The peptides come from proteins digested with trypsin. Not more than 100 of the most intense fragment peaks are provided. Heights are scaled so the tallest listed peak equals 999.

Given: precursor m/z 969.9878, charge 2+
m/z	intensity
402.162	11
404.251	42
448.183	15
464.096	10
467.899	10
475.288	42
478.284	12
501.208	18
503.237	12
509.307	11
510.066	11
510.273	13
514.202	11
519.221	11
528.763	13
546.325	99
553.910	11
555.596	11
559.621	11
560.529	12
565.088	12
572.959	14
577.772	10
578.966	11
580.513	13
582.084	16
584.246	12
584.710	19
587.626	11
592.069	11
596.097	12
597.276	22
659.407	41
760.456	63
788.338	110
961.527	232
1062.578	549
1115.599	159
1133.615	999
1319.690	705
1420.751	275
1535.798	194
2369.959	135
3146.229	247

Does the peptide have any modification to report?
No modification to report.

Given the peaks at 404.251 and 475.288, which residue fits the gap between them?
The residue matching the gap of 71.037 is alanine (A), residue mass 71.037.

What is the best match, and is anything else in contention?
AFGGADTWATSNTIAAGISK (0.98)

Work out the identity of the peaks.
y12 1133.615
y13 1319.690
y11 1062.578
y14 1420.751
y10 961.527
y12-H2O 1115.599
b8-H2O 788.338
y6 546.325
y8 760.456
y4 404.251
y5 475.288
y7 659.407
b6-H2O 501.208
b6 519.221

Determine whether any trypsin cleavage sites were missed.
There are none.

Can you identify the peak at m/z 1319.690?
Ion: y13. m/z: 1319.690. Corresponds to the last 13 residues (WATSNTIAAGISK), charge 1+.